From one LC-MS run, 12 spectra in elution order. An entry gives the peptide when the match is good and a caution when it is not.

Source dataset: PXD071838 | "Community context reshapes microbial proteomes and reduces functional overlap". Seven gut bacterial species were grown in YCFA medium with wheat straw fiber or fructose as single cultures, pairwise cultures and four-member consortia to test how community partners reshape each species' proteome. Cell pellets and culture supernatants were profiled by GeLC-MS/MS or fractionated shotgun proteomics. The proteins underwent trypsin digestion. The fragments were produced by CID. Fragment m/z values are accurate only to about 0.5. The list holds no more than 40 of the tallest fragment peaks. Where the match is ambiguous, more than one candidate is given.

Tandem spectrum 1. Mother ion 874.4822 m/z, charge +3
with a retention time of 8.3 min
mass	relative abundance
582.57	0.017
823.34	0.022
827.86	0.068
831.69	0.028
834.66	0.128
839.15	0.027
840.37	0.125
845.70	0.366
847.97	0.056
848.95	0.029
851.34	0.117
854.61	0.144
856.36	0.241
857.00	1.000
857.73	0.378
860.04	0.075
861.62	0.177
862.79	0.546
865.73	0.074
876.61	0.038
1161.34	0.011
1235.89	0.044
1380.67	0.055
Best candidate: no reliable match

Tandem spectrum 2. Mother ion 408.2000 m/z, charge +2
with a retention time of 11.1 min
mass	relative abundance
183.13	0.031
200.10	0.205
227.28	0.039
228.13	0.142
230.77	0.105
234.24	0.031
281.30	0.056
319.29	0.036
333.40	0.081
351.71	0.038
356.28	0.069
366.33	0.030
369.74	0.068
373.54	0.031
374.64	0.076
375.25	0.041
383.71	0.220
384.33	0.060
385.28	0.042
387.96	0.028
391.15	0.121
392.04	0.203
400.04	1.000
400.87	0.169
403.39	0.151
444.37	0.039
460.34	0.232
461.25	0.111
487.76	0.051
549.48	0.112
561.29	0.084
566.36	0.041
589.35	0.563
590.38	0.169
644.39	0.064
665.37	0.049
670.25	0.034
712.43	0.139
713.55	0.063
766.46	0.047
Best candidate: unidentified

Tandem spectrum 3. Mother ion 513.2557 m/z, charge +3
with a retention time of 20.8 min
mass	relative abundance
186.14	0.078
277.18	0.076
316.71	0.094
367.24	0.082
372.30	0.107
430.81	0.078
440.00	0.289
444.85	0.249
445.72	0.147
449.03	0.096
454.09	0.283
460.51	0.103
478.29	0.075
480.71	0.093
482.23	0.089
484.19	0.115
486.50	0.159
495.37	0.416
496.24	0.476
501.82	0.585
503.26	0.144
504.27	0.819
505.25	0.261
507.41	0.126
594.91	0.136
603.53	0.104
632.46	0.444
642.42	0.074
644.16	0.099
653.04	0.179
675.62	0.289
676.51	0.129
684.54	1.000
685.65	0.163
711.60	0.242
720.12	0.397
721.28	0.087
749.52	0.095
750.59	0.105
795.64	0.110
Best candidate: VADRAETYNNAVSK
Certainty: about even, 45%
Competing matches: other (about even, 55%)
Peak labels: 316.71 (y6 2+), 372.30 (b7 2+), 444.85 (b8-H2O 2+), 449.03 (y8 2+), 454.09 (b8 2+), 495.37 (b5-H2O), 496.24 (b5-NH3), 501.82 (b9-H2O 2+), 504.27 (y9-H2O 2+), 507.41 (precursor-H2O 3+), 603.53 (b11 2+), 632.46 (y6), 642.42 (b6), 653.04 (b12 2+), 684.54 (y12 2+), 720.12 (y13 2+)

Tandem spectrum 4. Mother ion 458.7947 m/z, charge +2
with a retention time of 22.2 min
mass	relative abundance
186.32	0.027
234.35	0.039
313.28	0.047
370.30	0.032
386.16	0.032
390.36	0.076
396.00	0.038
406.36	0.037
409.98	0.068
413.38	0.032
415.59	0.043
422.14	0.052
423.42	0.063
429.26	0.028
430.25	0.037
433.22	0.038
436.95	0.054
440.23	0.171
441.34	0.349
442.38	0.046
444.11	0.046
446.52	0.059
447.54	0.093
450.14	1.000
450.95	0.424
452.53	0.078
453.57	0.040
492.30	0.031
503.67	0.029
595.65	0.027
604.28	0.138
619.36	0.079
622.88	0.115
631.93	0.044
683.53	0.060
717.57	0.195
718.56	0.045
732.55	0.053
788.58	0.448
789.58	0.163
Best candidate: KAITLGVSK
Certainty: highly likely, 95%
Formula: C41H77N11O12
Calculated monoisotopic mass: 915.5753 Da
Peak labels: 234.35 (y2), 313.28 (b3), 390.36 (y4), 450.14 (precursor-H2O 2+), 604.28 (y6), 683.53 (b7), 717.57 (y7), 718.56 (y7 M+1), 788.58 (y8), 789.58 (y8 M+1)

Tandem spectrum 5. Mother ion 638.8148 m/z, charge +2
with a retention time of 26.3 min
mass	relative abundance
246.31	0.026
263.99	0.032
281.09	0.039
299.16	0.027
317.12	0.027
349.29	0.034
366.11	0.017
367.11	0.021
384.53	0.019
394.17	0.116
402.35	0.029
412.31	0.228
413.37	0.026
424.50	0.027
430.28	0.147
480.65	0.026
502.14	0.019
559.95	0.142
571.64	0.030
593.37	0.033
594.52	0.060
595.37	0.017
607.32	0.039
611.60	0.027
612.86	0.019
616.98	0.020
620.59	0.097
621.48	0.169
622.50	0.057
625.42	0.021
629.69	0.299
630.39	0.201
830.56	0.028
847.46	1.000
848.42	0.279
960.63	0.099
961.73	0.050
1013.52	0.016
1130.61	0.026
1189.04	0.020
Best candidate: SAGTLPDNGAM[+15.9949]VK
Certainty: highly likely, 90%
Formula: C52H89N15O20S
Calculated monoisotopic mass: 1275.6129 Da
Peak labels: 246.31 (y2), 299.16 (b4-H2O), 317.12 (b4), 402.35 (a5), 412.31 (b5-H2O), 413.37 (b5-H2O M+1), 424.50 (y8 2+), 430.28 (b5), 559.95 (y11 2+), 629.69 (precursor-H2O 2+), 830.56 (y8-NH3), 847.46 (y8), 848.42 (y8 M+1), 960.63 (y9), 961.73 (y9 M+1), 1013.52 (b11-H2O), 1130.61 (b12)

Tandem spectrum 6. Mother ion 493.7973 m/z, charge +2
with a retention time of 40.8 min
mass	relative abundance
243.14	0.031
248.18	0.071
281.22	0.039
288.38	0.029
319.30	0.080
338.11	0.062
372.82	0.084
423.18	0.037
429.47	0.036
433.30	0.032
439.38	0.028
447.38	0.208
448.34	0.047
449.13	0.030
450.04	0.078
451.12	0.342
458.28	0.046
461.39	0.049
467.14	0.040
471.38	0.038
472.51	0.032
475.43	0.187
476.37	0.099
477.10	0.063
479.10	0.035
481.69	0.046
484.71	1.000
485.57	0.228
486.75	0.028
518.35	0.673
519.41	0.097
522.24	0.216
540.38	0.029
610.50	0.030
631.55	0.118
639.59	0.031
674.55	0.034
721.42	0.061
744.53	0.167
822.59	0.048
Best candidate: EILLAQATK
Certainty: almost certain, 99%
Formula: C44H79N11O14
Calculated monoisotopic mass: 985.5808 Da
Peak labels: 243.14 (b2), 248.18 (y2), 319.30 (y3), 372.82 (y7 2+), 447.38 (y4), 448.34 (y4 M+1), 484.71 (precursor-H2O 2+), 518.35 (y5), 519.41 (y5 M+1), 540.38 (b5), 631.55 (y6), 721.42 (b7-H2O), 744.53 (y7), 822.59 (b8-H2O)

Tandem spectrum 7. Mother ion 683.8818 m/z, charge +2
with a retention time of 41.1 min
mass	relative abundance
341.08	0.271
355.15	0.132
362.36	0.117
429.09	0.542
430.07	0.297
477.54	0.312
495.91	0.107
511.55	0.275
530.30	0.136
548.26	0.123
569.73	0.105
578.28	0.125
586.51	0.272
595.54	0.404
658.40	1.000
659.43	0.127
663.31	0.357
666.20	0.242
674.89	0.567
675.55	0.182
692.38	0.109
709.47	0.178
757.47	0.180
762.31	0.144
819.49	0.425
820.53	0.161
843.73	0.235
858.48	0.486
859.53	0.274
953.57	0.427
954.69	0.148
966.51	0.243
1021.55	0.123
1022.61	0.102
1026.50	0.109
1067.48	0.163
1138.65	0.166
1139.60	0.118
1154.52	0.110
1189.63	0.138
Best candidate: LVSNPVVPEEGVK
Certainty: highly likely, 90%
Formula: C61H103N15O20
Calculated monoisotopic mass: 1365.7504 Da
Peak labels: 429.09 (y8 2+), 477.54 (y9 2+), 658.40 (y6), 659.43 (y6 M+1), 674.89 (precursor-H2O 2+), 692.38 (b7-NH3), 709.47 (b7), 757.47 (y7), 953.57 (y9), 954.69 (y9 M+1), 1067.48 (y10), 1154.52 (y11)

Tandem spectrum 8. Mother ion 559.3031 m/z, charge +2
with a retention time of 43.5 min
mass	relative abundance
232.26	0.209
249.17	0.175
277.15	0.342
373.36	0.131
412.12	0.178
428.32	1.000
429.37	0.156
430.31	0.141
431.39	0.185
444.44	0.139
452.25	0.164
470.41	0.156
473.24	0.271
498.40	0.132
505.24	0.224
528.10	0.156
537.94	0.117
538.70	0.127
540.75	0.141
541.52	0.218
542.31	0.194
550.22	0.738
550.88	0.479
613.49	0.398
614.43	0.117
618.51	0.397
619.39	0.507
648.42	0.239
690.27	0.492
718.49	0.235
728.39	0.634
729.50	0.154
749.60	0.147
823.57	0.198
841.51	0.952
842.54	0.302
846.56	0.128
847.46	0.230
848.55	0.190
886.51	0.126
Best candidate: LYIDGQPVGR
Certainty: highly likely, 85%
Competing matches: other (less likely, 15%)
Formula: C50H80N14O15
Calculated monoisotopic mass: 1116.5928 Da
Peak labels: 232.26 (y2), 249.17 (a2), 277.15 (b2), 428.32 (y4), 429.37 (y4 M+1), 505.24 (b4), 550.22 (precursor-H2O 2+), 613.49 (y6), 614.43 (y6 M+1), 690.27 (b6), 728.39 (y7), 729.50 (y7 M+1), 841.51 (y8), 842.54 (y8 M+1), 886.51 (b8)

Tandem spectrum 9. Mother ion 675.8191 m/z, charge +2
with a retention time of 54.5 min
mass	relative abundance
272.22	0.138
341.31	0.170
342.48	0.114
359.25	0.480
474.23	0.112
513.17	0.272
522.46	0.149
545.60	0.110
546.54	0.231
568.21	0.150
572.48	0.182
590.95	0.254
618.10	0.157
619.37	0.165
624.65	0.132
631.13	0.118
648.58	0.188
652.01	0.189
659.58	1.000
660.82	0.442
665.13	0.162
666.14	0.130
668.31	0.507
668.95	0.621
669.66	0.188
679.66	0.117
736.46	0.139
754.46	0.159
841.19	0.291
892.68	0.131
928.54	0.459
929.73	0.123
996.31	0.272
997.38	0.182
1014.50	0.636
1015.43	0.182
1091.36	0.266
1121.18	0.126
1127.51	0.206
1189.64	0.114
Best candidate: none found

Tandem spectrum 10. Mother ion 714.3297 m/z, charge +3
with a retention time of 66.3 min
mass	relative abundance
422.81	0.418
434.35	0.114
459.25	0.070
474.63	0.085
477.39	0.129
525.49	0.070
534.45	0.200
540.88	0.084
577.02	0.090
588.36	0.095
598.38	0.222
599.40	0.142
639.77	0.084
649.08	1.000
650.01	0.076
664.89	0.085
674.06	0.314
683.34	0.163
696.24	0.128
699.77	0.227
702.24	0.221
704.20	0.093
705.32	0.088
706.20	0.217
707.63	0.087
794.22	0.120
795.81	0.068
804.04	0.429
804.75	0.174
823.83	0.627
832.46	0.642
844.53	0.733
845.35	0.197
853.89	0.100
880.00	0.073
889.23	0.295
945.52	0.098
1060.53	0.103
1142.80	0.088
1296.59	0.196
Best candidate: unassigned

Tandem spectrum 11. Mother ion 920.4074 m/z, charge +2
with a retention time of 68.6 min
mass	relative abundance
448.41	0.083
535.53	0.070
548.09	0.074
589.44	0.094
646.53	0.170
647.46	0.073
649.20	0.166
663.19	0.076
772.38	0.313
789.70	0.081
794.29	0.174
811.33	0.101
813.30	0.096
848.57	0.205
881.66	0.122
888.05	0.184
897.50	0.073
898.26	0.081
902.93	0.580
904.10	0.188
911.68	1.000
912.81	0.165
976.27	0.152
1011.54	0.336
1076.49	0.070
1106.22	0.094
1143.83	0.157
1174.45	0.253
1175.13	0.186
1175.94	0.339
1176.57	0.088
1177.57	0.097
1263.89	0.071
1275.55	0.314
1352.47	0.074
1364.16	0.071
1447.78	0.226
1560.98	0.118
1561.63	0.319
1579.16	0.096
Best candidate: unknown

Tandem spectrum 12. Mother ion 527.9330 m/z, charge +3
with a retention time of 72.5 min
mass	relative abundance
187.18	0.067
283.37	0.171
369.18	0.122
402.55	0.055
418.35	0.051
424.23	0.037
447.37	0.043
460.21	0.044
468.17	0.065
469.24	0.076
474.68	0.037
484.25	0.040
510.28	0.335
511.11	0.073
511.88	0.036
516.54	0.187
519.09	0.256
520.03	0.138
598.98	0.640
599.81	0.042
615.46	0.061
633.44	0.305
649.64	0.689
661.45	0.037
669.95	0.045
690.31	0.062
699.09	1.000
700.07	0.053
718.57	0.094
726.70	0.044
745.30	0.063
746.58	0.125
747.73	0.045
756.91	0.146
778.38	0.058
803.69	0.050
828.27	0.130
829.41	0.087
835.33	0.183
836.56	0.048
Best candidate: ELYIVEGDSAMGAVK
Certainty: more likely than not, 65%
Competing matches: DQIEEYGIEPFIK via the M+1 peak (less likely, 5%); other (less likely, 30%)
The fragments do not clearly separate these candidates.
Peak labels for the first candidate: 418.35 (y9 2+), 460.21 (b8 2+), 519.09 (b4), 633.44 (b12 2+), 718.57 (b14 2+), 778.38 (y8), 835.33 (y9)